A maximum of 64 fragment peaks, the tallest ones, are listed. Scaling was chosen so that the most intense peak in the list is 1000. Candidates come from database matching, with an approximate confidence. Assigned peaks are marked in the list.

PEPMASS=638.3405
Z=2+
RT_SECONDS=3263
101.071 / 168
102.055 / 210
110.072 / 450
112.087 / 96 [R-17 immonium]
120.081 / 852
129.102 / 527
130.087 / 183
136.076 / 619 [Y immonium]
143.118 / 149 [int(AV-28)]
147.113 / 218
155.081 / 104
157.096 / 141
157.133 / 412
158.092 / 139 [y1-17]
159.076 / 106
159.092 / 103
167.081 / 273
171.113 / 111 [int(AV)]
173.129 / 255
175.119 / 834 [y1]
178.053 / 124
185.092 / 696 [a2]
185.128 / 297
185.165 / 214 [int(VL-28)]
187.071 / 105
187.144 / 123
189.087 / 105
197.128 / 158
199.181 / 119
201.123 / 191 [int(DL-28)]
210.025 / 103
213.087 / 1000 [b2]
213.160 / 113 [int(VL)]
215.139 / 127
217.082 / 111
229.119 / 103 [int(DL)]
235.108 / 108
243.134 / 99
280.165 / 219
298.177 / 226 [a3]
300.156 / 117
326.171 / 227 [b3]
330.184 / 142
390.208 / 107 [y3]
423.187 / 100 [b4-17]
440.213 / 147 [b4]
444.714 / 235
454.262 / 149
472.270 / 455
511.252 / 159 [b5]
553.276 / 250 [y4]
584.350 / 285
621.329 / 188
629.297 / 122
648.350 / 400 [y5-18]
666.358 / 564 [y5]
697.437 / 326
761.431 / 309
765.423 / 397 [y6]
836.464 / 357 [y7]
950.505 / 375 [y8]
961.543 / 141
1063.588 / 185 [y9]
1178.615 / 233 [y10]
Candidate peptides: {"PDLNAVLYTNR": "near certain"}
Modifications: none | Elemental formula: C56H90N16O18 | Calculated mass: 1274.6619 Da | Matched intensity: 49% | Bond coverage: 9 of 10 | Neutral mass: 1274.666 Da | Stretches of unproven order: T9-N10

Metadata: The sample derives from Homo sapiens. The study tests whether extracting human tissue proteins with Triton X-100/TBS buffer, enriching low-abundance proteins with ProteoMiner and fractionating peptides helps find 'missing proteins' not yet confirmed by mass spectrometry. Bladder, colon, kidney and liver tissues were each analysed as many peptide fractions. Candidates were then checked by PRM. The sample: material: colon tissue; method: LC-MS/MS, Q Exactive HF. Fragmentation = HCD.